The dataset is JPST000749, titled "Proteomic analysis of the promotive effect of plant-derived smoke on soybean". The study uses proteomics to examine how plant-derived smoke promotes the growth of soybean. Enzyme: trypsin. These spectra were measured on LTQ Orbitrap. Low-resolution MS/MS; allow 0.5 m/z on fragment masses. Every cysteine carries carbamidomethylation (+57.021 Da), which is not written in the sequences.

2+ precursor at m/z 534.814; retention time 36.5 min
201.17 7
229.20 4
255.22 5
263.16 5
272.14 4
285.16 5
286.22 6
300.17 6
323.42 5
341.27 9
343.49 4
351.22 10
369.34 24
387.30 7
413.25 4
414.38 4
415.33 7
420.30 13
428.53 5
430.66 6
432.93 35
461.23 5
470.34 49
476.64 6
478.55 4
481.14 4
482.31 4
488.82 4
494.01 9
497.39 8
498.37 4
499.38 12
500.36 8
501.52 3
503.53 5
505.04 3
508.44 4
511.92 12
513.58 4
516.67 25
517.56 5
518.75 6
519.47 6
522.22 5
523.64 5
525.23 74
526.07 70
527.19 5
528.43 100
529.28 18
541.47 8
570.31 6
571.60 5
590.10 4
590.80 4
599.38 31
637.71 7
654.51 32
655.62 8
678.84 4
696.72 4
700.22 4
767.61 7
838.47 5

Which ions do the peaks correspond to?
{"y(2)-NH3": 255.22, "a(4)": 387.30, "b(4)": 415.33, "y(8)²⁺": 432.93, "y(4)": 470.34, "b(5)": 528.43, "b(5) iso1": 529.28, "y(5)": 541.47, "b(6)": 599.38, "y(6)": 654.51, "y(6) iso1": 655.62, "y(7)": 767.61}

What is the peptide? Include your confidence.
FGPLIAPTPR
Assignment confidence: 99%

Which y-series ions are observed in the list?
y4, y5, y6, y7 and y8.

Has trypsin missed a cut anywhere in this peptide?
No missed cleavages.